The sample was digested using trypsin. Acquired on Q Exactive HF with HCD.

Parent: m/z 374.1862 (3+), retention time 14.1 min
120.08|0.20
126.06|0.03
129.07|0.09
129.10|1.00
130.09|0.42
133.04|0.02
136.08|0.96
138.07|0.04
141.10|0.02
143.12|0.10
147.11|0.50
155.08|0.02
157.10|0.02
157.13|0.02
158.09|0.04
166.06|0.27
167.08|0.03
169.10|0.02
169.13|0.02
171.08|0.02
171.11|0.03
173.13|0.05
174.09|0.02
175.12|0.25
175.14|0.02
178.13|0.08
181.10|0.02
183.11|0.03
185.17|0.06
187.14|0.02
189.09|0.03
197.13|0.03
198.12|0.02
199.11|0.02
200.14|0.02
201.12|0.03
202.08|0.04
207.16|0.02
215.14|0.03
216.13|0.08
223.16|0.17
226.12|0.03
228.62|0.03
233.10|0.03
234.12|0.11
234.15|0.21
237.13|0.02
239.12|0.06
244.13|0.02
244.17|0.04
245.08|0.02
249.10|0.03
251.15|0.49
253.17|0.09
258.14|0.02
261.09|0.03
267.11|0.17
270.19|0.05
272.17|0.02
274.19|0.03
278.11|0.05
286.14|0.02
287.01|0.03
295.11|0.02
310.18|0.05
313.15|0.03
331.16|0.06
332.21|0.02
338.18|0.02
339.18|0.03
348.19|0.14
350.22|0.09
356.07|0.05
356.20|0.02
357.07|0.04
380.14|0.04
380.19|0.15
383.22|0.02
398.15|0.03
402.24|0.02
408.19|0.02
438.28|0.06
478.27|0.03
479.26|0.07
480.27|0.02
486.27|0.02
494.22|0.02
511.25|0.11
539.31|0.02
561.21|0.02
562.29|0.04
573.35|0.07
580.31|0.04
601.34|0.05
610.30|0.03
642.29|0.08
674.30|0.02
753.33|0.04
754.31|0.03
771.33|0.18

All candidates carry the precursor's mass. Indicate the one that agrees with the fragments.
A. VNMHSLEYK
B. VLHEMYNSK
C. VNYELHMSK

Answer: B
For the b and y ions, the match counts are 3 for A, 9 for B and 3 for C.

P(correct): 0.99
Assigned peaks:
129.10: y1-H2O
130.09: y1-NH3
136.08: Y immonium
147.11: y1
185.17: a2
216.13: y2-H2O
234.15: y2
331.16: y3-NH3
332.21: b3-H2O
348.19: y3
350.22: b3
380.19: LHE internal
479.26: b4
494.22: y4-NH3
511.25: y4
561.21: HEMY internal
610.30: b5
642.29: y5
753.33: y6-H2O
754.31: y6-NH3
771.33: y6